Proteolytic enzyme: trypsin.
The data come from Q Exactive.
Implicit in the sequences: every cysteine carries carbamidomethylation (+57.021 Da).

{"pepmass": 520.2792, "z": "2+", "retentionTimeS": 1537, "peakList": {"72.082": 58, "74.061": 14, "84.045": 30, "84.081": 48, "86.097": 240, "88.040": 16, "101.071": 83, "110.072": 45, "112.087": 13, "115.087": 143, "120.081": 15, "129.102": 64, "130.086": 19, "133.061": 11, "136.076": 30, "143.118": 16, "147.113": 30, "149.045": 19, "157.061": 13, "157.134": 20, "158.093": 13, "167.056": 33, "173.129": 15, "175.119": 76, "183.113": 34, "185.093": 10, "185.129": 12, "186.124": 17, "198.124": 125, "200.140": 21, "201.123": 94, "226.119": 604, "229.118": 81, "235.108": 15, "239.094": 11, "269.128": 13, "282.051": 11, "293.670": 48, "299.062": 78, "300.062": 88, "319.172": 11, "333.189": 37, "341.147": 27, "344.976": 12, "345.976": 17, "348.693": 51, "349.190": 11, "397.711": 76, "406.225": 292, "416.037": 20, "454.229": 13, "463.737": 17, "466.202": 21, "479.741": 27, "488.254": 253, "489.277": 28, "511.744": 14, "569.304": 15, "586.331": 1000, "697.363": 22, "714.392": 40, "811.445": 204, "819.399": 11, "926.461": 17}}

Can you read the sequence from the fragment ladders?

Taking the precursor at m/z 520.2792 with its charge of 2+, we get a neutral mass of 1038.544 Da.

y-ion series, C-terminus onward, starting at 19.018 (water plus a proton):
y1 175.119: +156.101 = R
y3 333.189: +158.070 = a gap that fits A + S, or G + T (order open)
y? 489.277: +156.088 = a gap that fits R, or G + V (order open)
y? 586.331: +97.054 = P
y? 714.392: +128.061 = Q
y? 811.445: +97.053 = P
y? 926.461: +115.016 = D
Final y -> MH+: 113.09 = L/I

The b ladder begins at 1.007 (a proton) and is read from the N-terminus:
b2 229.118: +228.111 = a gap that fits D + L/I, or E + V, or M + P (order open)
b4 454.229: +225.111 = a gap that fits P + Q (order open)

That gives LDPQP[gap 156.088][gap 158.070]R; these steps do not settle the rest. L = Leu or Ile.

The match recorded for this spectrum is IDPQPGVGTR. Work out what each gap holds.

The gap of 156.088 is GV, calculated 156.090.
The gap of 158.070 is GT, calculated 158.069.
The whole peptide comes to 1038.546 Da, against 1038.544 measured.

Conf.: 0.99
Peak labels: immonium V = 72.08 | immonium T = 74.06 | immonium Q-NH3 = 84.05 | immonium L/I = 86.10 | immonium D = 88.04 | immonium Q = 101.07 | immonium R-NH3 = 112.09 | y1-NH3 = 158.09 | y1 = 175.12 | internal-PQ-CO = 198.12 | a2 = 201.12 | internal-PQ = 226.12 | b2 = 229.12 | y6(2+) = 293.67 | y3 = 333.19 | internal-DPQ = 341.15 | y7-H2O(2+) = 348.69 | y7-NH3(2+) = 349.19 | y8-NH3(2+) = 397.71 | y8(2+) = 406.23 | b4 = 454.23 | y9(2+) = 463.74 | y5 = 489.28 | y6-NH3 = 569.30 | y6 = 586.33 | y7-NH3 = 697.36 | y7 = 714.39 | y8 = 811.45 | y9 = 926.46